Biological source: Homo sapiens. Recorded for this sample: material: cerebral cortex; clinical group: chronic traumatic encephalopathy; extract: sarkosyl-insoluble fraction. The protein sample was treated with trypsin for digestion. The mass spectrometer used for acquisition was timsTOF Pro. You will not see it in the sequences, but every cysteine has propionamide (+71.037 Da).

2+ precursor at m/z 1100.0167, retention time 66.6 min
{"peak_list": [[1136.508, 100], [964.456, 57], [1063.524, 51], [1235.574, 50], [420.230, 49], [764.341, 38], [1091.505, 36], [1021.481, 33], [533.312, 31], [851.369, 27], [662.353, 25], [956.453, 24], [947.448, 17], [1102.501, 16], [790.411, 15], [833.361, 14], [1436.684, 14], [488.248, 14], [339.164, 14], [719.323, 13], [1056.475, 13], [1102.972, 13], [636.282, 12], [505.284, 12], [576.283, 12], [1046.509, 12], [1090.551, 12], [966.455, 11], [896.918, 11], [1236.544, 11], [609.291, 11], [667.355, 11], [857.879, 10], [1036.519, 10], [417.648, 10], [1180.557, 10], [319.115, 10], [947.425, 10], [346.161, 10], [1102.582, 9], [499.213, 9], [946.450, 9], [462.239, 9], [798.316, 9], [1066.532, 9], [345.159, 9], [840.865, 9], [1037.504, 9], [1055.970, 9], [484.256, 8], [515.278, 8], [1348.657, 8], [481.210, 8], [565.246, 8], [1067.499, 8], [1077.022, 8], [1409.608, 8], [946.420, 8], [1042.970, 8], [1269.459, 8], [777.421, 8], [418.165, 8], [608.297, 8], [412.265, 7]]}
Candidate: LCGSGFQSIVN(+0.98)GCQEICVK
Confidence: 98%
Elemental formula: C92H151N25O31S3
Precursor mass error: +0.8 ppm
Intensity explained: 60%
Bonds covered: 13 of 18
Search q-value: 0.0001
Measured neutral mass: 2198.019 Da
Order taken from the database: L1-C2, S4-F6, C17-K19
Peak annotations:
- b3, 345.159
- y3, 420.230
- y4, 533.312
- y10-H2O²⁺, 609.291
- b6, 636.282
- y5, 662.353
- b7, 764.341
- y6, 790.411
- b8-H2O, 833.361
- b8, 851.369
- b9-H2O, 946.450
- b9-NH3, 947.425
- y17-H2O²⁺, 947.448
- y17²⁺, 956.453
- b9, 964.456
- y8, 1021.481
- b10, 1063.524
- parent-NH3²⁺, 1091.505
- y9, 1136.508
- b12, 1235.574
- y11, 1348.657
- b13, 1409.608